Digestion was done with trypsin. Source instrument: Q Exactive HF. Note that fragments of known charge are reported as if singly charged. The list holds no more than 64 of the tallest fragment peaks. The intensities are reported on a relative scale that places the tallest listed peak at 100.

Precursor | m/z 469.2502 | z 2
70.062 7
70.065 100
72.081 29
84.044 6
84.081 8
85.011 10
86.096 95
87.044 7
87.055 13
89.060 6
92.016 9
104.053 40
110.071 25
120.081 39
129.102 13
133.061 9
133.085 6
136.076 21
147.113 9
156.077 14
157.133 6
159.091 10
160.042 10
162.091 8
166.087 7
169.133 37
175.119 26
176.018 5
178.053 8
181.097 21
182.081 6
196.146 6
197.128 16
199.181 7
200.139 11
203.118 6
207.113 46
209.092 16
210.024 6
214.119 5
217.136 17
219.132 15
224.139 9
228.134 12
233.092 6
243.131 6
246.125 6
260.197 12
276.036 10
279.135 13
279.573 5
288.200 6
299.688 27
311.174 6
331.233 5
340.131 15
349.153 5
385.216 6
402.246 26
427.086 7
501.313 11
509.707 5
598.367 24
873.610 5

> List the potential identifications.
(-17.03)-QPMPVNIR
Certainty: 99%

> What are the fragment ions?
70.07	immonium P
72.08	immonium V
84.04	a1
86.10	immonium L/I
87.06	immonium N
104.05	immonium M
169.13	internal PV-CO
175.12	y1
181.10	a2
197.13	internal PV
200.14	internal NI-CO
209.09	b2
214.12	internal VN
228.13	internal NI
288.20	y2
299.69	y5^2
311.17	internal PVN
340.13	b3
385.22	y3-NH3
402.25	y3
501.31	y4
598.37	y5

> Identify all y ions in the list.
y1, y2, y3, y4 and y5.